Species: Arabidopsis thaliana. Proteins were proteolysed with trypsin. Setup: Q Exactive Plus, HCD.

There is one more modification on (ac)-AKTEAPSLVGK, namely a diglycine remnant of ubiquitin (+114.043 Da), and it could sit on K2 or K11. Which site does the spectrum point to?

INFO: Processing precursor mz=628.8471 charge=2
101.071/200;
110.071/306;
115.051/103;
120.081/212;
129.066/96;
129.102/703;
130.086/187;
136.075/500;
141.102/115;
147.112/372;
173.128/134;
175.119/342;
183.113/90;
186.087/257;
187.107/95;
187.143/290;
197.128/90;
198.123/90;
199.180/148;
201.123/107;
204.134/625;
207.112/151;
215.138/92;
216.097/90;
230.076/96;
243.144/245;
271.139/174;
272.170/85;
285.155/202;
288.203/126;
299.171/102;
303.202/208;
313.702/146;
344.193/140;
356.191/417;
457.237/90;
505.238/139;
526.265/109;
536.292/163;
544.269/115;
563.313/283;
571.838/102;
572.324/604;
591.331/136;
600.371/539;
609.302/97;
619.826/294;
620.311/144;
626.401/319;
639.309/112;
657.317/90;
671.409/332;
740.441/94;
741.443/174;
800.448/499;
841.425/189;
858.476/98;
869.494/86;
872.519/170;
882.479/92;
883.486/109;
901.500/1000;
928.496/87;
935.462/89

There is a fit between y2 at 204.134, y6 at 600.371 and y9 at 901.500 and K2, and none between y2 at 204.134, y6 at 600.371 and y9 at 901.500 and K11. The modification lies on K2, hence (ac)-AK(gg)TEAPSLVGK.

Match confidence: very high, 99%
Peak assignments:
y1 147.112
y2 204.134
y3 303.202
y6 600.371
y7 671.409
y8 800.448
y9 901.500
y10(2+) 572.324
b2 356.191
b3 457.237
b5 657.317
y1-H2O 129.102
y1-NH3 130.086
y2-NH3 187.107
y9-H2O 883.486
y10-H2O(2+) 563.313
b5-H2O 639.309
int(SL-CO) 173.128
int(SL-H2O) 183.113
int(SL) 201.123
int(K(gg)T) 344.193
int(K(gg)TEA) 544.269